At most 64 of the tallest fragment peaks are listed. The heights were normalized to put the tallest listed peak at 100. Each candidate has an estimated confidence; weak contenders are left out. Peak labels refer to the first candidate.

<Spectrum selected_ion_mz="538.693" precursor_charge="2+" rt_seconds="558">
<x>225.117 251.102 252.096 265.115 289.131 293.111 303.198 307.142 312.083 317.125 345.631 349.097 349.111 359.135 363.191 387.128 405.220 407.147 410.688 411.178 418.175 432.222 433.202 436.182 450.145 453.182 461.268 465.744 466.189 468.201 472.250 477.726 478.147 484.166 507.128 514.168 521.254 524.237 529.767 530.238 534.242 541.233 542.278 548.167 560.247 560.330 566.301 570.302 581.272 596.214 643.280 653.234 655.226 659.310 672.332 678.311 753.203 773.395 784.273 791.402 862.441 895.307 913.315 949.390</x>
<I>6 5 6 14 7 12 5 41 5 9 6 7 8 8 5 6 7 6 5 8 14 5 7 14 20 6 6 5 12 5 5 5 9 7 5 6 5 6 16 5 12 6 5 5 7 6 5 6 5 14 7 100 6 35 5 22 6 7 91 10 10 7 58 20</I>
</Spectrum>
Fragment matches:
  653.23 y5
  784.27 y6
  913.32 y7
  307.14 y2
  436.18 y3
  596.21 y4
  418.18 y3-H2O
  265.12 a2
  293.11 b2
  289.13 y2-H2O
  349.10 int. MGC(cam)
  895.31 y7-H2O
  507.13 int. GC(cam)EC(cam)
Best match: YEMGC(cam)EC(cam)K [0.99]
Modified residues: carbamidomethylation on C5 and carbamidomethylation on C7
Chemical formula: C42H65N11O16S3
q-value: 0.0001
Source protein: Metalloproteinase inhibitor 2 (timp2a, A0A8C9X7C2)
Protein positions: 150-157
Order not fixed by the main ion series: C7-K8

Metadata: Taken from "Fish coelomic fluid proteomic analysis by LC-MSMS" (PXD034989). Digestion of the proteins employed trypsin. Instrument for these spectra: timsTOF Pro.